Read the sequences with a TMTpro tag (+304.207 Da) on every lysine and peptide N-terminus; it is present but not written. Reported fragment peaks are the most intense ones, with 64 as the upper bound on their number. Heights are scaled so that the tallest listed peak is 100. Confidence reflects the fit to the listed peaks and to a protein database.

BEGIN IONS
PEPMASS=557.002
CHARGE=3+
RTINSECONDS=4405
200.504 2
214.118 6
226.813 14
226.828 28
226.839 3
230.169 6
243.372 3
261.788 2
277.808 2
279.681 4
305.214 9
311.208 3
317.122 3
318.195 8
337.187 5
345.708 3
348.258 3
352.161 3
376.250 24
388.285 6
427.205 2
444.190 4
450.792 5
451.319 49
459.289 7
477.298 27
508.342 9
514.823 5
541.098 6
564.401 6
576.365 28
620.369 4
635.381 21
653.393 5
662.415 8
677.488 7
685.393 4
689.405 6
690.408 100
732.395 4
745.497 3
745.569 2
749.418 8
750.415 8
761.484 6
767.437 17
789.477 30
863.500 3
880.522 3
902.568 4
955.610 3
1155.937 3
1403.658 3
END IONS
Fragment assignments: y1 451.319, y2 653.393, y3 767.437, y4 880.522, b1 376.250, b2 477.298, b3 576.365, b4 690.408, b5 789.477, b6 902.568, y2-H2O 635.381, y3-NH3 750.415, y4-NH3 863.500, b2-H2O 459.289, a1 348.258, a4 662.415, a5 761.484, int VN 214.118, int NW[Oxidation] 317.122, intact tag 305.214
Assignment: ATVNVLNW[Oxidation]K
Confidence: good, 90%
Chemical formula: C64[13C]14H127N15[15N]4O20 | Calculated monoisotopic mass: 1667.9856 Da | From protein: Large ribosomal subunit protein uL4 (rplD, P61061) | Taxon: Bdellovibrio bacteriovorus

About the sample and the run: For digestion, trypsin was used. Spectra from Orbitrap Fusion Lumos.